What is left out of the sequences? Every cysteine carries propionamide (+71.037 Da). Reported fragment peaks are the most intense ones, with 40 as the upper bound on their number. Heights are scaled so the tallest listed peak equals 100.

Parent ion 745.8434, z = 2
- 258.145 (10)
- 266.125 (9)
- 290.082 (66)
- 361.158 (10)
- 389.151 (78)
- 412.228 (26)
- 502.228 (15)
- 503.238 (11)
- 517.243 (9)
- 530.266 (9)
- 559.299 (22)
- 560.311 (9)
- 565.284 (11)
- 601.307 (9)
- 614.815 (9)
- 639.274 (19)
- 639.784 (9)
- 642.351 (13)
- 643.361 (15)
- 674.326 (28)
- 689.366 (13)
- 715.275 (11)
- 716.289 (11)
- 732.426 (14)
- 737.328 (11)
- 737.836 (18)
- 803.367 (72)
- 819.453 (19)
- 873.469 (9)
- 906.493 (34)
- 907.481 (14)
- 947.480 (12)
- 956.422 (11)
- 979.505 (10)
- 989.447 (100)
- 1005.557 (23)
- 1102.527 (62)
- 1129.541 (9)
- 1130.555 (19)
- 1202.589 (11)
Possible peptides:
#1 CDVLWEDFHQK - very high
Formula: C67H95N17O20S; Calculated mass: 1489.6660 Da; Precursor error: +4.2 ppm; Matched intensity: 60%; From protein: Amphiphysin (AMPH, P49418); Taxon: Homo sapiens; Neutral mass: 1489.672 Da
What each peak is:
y3: 412.228
y4: 559.299
y5: 674.326
y6: 803.367
y7: 989.447
y8: 1102.527
y9^2+: 601.307
b2: 290.082
b3: 389.151
b4: 502.228
y2-17: 258.145
a3: 361.158
parent-17^2+: 737.328
int(HQ): 266.125

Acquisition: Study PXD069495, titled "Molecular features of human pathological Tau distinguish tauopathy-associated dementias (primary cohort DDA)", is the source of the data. Organism: Homo sapiens. Recorded for this sample: material: cerebral cortex; clinical group: chronic traumatic encephalopathy; extract: sarkosyl-insoluble fraction. The enzyme used for digestion was trypsin. For these measurements the instrument was timsTOF Pro.